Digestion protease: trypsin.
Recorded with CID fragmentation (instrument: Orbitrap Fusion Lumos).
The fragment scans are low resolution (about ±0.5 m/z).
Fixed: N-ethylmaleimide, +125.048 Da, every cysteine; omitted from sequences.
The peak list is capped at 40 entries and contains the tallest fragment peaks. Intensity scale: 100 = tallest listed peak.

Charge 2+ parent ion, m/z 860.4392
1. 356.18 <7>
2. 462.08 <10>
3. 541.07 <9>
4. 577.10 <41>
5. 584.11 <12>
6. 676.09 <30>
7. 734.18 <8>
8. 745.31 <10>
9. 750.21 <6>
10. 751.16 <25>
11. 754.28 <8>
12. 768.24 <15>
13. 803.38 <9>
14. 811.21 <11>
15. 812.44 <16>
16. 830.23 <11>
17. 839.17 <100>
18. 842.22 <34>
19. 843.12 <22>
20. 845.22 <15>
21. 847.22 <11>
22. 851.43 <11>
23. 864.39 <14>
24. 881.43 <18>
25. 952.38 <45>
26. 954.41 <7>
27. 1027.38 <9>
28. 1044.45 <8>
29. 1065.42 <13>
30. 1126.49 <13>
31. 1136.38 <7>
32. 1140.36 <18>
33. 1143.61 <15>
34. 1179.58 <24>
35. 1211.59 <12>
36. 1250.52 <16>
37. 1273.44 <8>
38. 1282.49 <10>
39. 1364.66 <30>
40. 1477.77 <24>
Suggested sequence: NQLNANLIYVDATDR, high, 99%
Formula: C73H118N22O26
Theoretical neutral mass: 1718.8588 Da
Mass error: +3.0 ppm
Matched intensity: 69%
Backbone bonds with an ion: 11 of 14
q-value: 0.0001
Stretches of unproven order: A12-R15
Fragment assignments:
356.18,b3+
462.08,y4+
541.07,b5+
577.10,y5+
676.09,y6+
750.21,b7-H2O+
751.16,b7-NH3+
768.24,b7+
803.38,y14++
839.17,y7+
851.43,p-H2O++
864.39,b8-NH3+
881.43,b8+
952.38,y8+
1027.38,b9-NH3+
1044.45,b9+
1065.42,y9+
1126.49,b10-NH3+
1143.61,b10+
1179.58,y10+
1250.52,y11+
1364.66,y12+
1477.77,y13+